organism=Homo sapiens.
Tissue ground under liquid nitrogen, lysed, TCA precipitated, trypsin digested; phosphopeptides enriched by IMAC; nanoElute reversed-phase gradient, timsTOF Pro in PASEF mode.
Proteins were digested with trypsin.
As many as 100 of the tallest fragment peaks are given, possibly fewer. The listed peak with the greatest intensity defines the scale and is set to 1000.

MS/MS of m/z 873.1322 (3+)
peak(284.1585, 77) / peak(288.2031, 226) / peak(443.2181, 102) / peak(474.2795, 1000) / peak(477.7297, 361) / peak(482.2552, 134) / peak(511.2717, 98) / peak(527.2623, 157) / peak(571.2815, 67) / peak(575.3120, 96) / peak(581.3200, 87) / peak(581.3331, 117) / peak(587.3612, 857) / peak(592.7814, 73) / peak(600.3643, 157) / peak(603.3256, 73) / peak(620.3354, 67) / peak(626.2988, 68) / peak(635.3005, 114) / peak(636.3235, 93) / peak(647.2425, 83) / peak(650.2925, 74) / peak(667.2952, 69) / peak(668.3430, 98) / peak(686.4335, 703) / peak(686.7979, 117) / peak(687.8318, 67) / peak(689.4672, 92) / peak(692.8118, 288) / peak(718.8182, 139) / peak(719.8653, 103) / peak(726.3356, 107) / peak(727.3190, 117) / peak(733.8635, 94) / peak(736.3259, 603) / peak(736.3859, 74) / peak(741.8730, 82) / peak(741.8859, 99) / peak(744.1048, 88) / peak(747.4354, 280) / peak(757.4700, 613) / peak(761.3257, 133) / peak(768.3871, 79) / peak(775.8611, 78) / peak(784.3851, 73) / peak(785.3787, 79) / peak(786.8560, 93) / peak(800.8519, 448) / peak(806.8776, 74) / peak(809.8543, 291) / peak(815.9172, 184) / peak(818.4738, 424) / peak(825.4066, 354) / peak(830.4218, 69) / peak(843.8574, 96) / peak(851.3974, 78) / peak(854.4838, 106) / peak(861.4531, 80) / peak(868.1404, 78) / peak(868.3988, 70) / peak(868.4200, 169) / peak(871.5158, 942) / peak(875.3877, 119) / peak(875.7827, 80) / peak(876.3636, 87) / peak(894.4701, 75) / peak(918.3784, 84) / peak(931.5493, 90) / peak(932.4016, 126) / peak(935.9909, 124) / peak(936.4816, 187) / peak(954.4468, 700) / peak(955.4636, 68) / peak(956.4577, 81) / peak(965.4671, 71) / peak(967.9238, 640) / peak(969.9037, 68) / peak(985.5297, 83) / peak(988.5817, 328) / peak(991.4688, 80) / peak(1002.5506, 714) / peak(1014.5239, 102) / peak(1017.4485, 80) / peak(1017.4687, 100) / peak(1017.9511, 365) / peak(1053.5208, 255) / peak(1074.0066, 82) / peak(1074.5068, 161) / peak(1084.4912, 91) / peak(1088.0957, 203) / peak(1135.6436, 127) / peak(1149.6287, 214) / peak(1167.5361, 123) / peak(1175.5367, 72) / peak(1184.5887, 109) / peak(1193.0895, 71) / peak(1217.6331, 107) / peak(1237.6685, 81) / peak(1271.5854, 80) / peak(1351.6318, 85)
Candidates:
1) IAGSNPDLKPVQDFFGLAFPGSVLK | 0.90
Formula: C123H189N29O34; Mass error: -7.8 ppm; Explained intensity: 12%; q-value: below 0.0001; Protein: Phospholipid-transporting ATPase ABCA1 (ABCA1, O95477); Taxon: Homo sapiens; Stretches of unproven order: I1-N5, P6-L8, P10-D13, P20-K25
Assigned peaks: 600.3643 (y6); 747.4354 (y7); 818.4738 (y8); 931.5493 (y9); 988.5817 (y10); 1135.6436 (y11); 861.4531 (y16++); 1088.0957 (y20++); 443.2181 (b5); 768.3871 (b8); 668.3430 (b13++); 741.8859 (b14++); 935.9909 (b18++)
Probable second peptide in the scan: STHALSEVEVESDSFMNAVLWLR/3 at m/z 874.09, with 288.2031 (y2); 474.2795 (y3); 587.3612 (y4); 686.4335 (y5); 726.3356 (b7); 757.4700 (y6); 825.4066 (b8); 954.4468 (b9); 1002.5506 (y8); 1053.5208 (b10)